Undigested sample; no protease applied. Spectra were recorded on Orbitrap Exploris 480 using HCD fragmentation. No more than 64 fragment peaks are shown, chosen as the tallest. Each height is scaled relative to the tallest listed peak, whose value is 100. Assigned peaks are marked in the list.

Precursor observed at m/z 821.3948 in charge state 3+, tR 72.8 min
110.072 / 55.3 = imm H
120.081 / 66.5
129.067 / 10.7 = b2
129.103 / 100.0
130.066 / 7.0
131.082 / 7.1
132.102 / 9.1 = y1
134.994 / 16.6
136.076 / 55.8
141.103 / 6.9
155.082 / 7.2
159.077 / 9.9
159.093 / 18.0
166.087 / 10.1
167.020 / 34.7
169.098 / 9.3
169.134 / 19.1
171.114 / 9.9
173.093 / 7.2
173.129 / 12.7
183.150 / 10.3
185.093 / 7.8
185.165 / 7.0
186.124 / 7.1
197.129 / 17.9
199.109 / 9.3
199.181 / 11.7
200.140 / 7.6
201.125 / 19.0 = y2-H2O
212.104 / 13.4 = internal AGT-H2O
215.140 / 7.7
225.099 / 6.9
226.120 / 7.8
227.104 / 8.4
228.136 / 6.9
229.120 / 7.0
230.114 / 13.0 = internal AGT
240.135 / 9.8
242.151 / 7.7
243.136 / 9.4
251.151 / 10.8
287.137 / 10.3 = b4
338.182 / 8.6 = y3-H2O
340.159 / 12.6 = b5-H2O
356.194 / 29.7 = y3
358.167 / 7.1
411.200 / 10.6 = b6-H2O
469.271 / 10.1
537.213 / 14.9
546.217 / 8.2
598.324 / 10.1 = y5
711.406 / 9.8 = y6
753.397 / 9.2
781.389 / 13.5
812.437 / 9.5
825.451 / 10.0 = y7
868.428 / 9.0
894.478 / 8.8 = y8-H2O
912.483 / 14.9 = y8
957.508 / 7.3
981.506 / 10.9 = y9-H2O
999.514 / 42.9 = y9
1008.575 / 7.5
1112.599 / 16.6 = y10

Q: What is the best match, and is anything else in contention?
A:
* GAGTAADTDM(+15.99)TTQLISSNLELHSL, firm, 98%

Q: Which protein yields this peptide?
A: Proteasome subunit beta type-7 (PSMB7, Q99436, Homo sapiens), residues 88 to 111.

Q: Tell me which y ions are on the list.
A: y1, y3, y5, y6, y7, y8, y9 and y10.

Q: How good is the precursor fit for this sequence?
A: The deviation from the calculated m/z of 821.3954 is -0.7 ppm.